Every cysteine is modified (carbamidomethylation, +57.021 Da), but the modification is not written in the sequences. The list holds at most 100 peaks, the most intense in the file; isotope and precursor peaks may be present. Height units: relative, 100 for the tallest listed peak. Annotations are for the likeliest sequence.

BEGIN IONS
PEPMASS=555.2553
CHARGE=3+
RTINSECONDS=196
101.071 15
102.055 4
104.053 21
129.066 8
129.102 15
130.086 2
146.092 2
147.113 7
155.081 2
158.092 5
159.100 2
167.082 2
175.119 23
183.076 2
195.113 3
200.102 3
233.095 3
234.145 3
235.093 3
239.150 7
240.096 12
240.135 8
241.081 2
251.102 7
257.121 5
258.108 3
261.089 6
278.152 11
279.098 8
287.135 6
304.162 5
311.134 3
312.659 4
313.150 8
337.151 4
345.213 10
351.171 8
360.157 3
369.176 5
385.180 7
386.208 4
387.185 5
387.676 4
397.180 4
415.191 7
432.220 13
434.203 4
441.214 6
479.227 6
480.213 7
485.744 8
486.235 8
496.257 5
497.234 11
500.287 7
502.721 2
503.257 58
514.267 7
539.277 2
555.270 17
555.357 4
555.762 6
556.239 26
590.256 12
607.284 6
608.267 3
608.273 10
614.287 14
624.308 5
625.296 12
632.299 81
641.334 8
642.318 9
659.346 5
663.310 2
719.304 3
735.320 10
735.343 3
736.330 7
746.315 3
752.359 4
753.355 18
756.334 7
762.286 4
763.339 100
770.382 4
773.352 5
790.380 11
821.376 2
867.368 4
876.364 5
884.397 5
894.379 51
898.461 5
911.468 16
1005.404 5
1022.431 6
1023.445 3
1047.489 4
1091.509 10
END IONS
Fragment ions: 175.119 y1, 304.162 y2, 432.220 y3, 503.257 y4, 632.299 y5, 763.339 y6, 894.379 y7, 1022.431 y8, 386.208 b3, 514.267 b4, 642.318 b5, 770.382 b6, 158.092 y1-NH3, 287.135 y2-NH3, 415.191 y3-NH3, 486.235 y4-NH3, 614.287 y5-H2O, 746.315 y6-NH3, 876.364 y7-H2O, 1005.404 y8-NH3, 502.721 y8-H2O++, 239.150 b2-H2O, 240.135 b2-NH3, 369.176 b3-NH3, 497.234 b4-NH3, 624.308 b5-H2O, 625.296 b5-NH3, 312.659 b5-H2O++, 313.150 b5-NH3++, 752.359 b6-H2O, 753.355 b6-NH3, 884.397 b7-NH3, 608.267 b10-NH3++, 101.071 a1, 200.102 internal-AQ, 233.095 internal-ME-CO, 240.096 internal-EQ-H2O, 258.108 internal-EQ, 261.089 internal-ME, 385.180 internal-QQQ, 102.055 imm(E), 104.053 imm(M)
Leading candidate: QKEQQQMMEAQER (prob. 0.99)
PTMs: none; Elemental formula: C65H110N22O25S2; Monoisotopic mass: 1662.7454 Da; Explained intensity: 62%; Bonds covered: 10 of 12; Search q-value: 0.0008; Neutral mass: 1662.744 Da; Residues whose order the peaks leave open: Q1-E3

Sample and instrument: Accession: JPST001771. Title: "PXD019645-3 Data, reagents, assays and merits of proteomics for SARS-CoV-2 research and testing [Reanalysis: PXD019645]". Recorded for this sample: material: cells. The enzyme used for digestion was trypsin. Source instrument: Orbitrap Fusion Lumos.